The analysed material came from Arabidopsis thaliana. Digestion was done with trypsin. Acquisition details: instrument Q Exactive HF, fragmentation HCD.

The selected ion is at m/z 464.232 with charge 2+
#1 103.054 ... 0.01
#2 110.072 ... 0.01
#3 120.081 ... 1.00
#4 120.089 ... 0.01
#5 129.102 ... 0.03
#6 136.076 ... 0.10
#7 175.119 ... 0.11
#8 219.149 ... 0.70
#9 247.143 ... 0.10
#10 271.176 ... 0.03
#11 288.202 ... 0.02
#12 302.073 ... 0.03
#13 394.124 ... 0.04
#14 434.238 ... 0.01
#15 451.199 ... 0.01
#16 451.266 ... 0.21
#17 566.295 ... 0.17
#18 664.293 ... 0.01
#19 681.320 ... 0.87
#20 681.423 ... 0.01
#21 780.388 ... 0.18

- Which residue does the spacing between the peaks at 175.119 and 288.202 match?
  The spacing comes out at 113.083. That corresponds to leucine or isoleucine (L/I), residue mass 113.084.

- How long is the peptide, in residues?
  Residues: 7.

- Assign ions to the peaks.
  175.119 y1, 288.202 y2, 451.266 y3, 566.295 y4, 681.320 y5, 780.388 y6, 247.143 b2, 271.176 y2-17, 434.238 y3-17, 664.293 y5-17, 219.149 a2, 394.124 int DDY, 120.081 immonium F, 136.076 immonium Y

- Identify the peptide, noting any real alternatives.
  {"FVDDYLR": "99%"}

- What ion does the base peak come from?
  m/z 120.081 corresponds to immonium F, i.e. the immonium ion of phenylalanine.

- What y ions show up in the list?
  y1, y2, y3, y4, y5 and y6.